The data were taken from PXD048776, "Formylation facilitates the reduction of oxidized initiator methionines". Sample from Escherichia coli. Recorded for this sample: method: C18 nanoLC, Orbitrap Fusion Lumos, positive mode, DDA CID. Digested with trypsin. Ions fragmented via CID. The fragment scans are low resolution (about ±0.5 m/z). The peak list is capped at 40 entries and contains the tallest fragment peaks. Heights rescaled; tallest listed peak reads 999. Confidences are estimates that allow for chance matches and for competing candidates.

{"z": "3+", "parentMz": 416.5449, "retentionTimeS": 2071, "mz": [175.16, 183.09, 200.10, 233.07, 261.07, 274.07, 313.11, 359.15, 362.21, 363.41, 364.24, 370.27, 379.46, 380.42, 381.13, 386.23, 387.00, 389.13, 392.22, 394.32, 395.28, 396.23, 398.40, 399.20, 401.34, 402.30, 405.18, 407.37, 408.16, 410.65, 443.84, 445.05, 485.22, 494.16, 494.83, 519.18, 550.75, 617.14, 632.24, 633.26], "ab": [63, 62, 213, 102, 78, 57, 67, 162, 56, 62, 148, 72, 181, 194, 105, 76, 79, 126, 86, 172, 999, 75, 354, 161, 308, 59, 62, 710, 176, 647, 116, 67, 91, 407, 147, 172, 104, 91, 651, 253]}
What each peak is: 175.16 y1; 274.07 y2; 443.84 y8++; 494.16 y9++; 261.07 b2; 362.21 b3; 370.27 y3-H2O; 233.07 a2; 405.18 a4; 410.65 prec-H2O+++
Likeliest peptide: LM[Oxidation]TASWPGNVR (confidence 98%)
PTMs: oxidation on M2; Chemical formula: C54H86N16O16S; Calculated mass: 1246.6128 Da; Precursor error: +0.0 ppm; Protein match: Transcriptional regulatory protein QseF (qseF, P0AFU5); Species: Escherichia coli; Neutral mass: 1246.613 Da; Order taken from the database: L1-M2, A4-N9